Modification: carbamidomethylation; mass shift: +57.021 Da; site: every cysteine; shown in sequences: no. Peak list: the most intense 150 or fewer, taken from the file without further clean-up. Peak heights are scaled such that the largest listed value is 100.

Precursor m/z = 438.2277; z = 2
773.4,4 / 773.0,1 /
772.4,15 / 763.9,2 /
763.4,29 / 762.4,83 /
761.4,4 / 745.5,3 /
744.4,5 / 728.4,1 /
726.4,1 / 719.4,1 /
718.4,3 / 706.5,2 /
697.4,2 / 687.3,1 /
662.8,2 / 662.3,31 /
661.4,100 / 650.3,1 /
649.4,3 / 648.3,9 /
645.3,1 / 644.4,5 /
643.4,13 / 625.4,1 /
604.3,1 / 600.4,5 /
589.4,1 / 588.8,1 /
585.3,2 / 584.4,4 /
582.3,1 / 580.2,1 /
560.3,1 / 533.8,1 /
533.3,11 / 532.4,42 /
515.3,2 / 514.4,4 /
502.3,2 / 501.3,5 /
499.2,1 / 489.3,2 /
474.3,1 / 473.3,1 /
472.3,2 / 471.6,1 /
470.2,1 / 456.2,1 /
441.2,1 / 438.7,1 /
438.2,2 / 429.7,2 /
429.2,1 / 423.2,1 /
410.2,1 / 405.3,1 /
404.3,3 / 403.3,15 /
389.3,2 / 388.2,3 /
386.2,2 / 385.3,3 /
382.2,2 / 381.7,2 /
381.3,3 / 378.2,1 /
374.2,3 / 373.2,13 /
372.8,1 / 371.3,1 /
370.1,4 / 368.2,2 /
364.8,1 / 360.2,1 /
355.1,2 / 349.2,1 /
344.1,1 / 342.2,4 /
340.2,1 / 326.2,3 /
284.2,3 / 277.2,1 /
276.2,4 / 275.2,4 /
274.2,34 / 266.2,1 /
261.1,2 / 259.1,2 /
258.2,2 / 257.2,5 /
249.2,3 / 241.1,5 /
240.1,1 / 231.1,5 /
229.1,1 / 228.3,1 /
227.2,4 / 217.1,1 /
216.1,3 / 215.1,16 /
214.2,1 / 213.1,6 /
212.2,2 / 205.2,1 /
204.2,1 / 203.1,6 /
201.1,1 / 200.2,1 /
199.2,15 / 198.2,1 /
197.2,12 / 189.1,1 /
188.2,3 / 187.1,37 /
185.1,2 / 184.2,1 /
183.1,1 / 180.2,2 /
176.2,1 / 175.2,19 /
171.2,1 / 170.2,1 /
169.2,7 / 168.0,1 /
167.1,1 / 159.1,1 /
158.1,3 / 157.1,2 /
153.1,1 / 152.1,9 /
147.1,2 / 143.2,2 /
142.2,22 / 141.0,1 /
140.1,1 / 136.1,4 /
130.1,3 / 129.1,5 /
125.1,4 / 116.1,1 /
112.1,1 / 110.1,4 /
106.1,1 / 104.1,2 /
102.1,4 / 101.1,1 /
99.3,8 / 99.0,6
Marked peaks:
m/z 175.2: y1 +R
m/z 274.2: y2 +V
m/z 403.3: y3 +E
m/z 532.4: y4 +E
m/z 661.4: y5 +E
m/z 762.4: y6 +T
m/z 215.1: b2 +LT
m/z 158.1: y1-17
m/z 257.2: y2-17
m/z 385.3: y3-18
m/z 514.4: y4-18
m/z 643.4: y5-18
m/z 744.4: y6-18
m/z 197.2: b2-18
m/z 326.2: b3-18
m/z 584.4: b5-18
m/z 187.1: a2
m/z 404.3: y3 isotope
m/z 533.3: y4 isotope
m/z 585.3: b5-18 isotope
m/z 662.3: y5 isotope
m/z 763.4: y6 isotope
Match: LTEEEVR
Confidence: very strong, 99%
Could also be: none
Mods: none
Share of listed intensity explained: 58%
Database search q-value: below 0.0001
Protein's organism: Nitrosopumilus maritimus
Precursor neutral mass: 874.441 Da
Order not shown by the fragments: none

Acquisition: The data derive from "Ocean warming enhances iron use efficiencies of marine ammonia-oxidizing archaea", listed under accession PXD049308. Origin (species): Nitrosopumilus maritimus SCM1. The sample: strain: SCM1; material: whole cells; medium: trace metal clean medium with 1 mM ammonia. Digestion was done with trypsin. Mass spectrometer used: Orbitrap Fusion. MS2 resolution: low (0.5 m/z tolerance).